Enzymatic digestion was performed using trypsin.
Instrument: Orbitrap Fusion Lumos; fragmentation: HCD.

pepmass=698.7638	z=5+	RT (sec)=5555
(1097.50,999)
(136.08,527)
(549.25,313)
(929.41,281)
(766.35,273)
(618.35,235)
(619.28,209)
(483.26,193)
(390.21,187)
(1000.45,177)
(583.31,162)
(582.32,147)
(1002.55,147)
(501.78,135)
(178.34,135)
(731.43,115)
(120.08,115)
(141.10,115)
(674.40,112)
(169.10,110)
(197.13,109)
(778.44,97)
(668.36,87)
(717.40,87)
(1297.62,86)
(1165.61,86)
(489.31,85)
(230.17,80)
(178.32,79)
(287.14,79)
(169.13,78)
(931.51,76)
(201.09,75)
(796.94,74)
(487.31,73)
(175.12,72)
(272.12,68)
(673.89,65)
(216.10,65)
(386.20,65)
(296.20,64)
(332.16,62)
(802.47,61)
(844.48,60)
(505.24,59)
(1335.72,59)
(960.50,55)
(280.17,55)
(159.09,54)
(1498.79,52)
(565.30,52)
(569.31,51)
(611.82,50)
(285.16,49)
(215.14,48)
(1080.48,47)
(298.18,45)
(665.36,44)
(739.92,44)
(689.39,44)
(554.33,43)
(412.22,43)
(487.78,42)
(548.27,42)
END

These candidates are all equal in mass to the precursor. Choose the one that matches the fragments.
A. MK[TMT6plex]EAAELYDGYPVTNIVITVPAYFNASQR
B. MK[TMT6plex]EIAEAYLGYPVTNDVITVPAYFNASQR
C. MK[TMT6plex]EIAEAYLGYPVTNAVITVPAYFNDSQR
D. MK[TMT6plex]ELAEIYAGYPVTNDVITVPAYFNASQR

C, namely MK[TMT6plex]EIAEAYLGYPVTNAVITVPAYFNDSQR.

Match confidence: 99%
Assignments: 120.08 immonium F, 136.08 immonium Y, 141.10 internal PA-CO, 169.10 internal PA, 169.13 internal PV-CO, 175.12 y1, 197.13 internal PV, 201.09 internal AE, 215.14 internal IT, 216.10 internal TN, 230.17 cleaved tag, 272.12 internal AEA, 280.17 internal PVT-H2O, 285.16 internal NAV, 287.14 internal TNA, 298.18 internal PVT, 332.16 internal PAY, 386.20 internal VTNA, 390.21 y3, 412.22 internal PVTN, 483.26 internal PVTNA, 487.31 internal K[TMT6plex]E, 489.31 b2, 501.78 b7++, 505.24 y4, 549.25 y9++, 582.32 internal PVTNAV, 583.31 b8++, 618.35 b3, 619.28 y5, 668.36 b10++, 731.43 b4, 766.35 y6, 802.47 b5, 929.41 y7, 931.51 b6, 1000.45 y8, 1002.55 b7, 1080.48 y9-NH3, 1097.50 y9, 1165.61 b8, 1297.62 y11, 1335.72 b10, 1498.79 b11